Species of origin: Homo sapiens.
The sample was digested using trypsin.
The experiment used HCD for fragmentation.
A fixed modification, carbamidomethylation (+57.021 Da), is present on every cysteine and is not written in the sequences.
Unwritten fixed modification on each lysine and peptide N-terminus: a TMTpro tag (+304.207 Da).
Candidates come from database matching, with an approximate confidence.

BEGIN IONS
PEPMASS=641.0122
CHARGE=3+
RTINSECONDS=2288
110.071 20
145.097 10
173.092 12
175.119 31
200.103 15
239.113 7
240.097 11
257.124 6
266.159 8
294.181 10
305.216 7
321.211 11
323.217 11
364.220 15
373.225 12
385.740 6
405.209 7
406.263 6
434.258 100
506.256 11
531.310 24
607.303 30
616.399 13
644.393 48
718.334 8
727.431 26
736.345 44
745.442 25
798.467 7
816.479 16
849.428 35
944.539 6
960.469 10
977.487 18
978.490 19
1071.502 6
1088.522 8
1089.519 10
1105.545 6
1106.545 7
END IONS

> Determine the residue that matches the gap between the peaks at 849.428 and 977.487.
Measured gap 128.059 versus residue mass 128.059: a match to glutamine (Q).

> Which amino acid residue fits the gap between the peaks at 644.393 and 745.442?
A difference of 101.049 is observed; it matches threonine (T), residue mass 101.048.

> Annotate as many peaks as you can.
y1 175.119, y3 405.209, y4 506.256, y5 607.303, y6 736.345, y7 849.428, y8 977.487, y9 1105.545, b1 434.258, b2 531.310, b3 644.393, b4 745.442, b5 816.479, b6 944.539, y6-18 718.334, y8-17 960.469, y9-17 1088.522, b4-18 727.431, b5-18 798.467, a1 406.263, a3 616.399, int. TA-28 145.097, int. TA 173.092, int. AQ 200.103, int. QQ 257.124, tag ion 305.216, y8 13C 978.490, y9-17 13C 1089.519, y9 13C 1106.545

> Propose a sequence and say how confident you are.
EPLTAQQLETTTER
Conf.: 0.99

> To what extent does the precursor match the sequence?
The calculated value is m/z 641.0114, and the resulting error is +1.2 ppm.

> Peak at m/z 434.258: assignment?
The ion b1 gives the peak at m/z 434.258; it corresponds to the first residue (E), charge 1+.

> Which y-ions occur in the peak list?
y1, y3, y4, y5, y6, y7, y8 and y9.